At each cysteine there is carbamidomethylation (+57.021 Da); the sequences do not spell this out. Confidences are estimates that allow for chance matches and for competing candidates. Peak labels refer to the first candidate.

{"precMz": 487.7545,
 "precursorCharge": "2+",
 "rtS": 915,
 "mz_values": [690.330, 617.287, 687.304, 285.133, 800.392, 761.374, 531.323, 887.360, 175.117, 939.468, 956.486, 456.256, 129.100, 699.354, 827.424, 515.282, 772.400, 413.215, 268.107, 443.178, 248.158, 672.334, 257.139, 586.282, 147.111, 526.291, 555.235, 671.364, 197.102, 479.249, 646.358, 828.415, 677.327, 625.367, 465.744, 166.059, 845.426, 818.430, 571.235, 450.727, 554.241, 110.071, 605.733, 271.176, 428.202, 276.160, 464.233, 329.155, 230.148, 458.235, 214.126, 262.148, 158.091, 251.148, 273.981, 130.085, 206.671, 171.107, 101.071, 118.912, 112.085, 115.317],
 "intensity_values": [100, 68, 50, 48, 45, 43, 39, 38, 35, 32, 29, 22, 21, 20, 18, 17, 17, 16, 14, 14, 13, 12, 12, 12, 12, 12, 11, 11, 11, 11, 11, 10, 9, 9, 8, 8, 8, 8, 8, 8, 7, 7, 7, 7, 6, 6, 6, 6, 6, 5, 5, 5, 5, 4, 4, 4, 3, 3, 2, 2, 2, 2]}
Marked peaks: 112.085 -> imm R-NH3, 158.091 -> y1-NH3, 175.117 -> y1, 197.102 -> b2-NH3, 214.126 -> b2, 271.176 -> y2-NH3, 329.155 -> b3, 450.727 -> y8-NH3++, 479.249 -> prec-NH3++, 531.323 -> y5, 646.358 -> y6, 687.304 -> b7, 761.374 -> y7, 800.392 -> b8
What it could be:
1. GRDDTAAIR, probability 95%
Modified residues: none
Formula: C38H67N15O15
Backbone bonds with an ion: 5 of 8
Protein match: Eukaryotic translation initiation factor 3 subunit G-1 (eIF3g1, Q9W4X7)
Residues: 183-191
Measured neutral mass: 973.494 Da

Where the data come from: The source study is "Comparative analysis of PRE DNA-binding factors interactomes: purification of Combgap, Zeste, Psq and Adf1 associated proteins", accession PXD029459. Sample origin: Drosophila melanogaster. Sample conditions: strain: S2 cells; material: nuclear extract; extract: immunoprecipitation eluate. Proteins were digested with trypsin. Spectrometer: Orbitrap Fusion Lumos.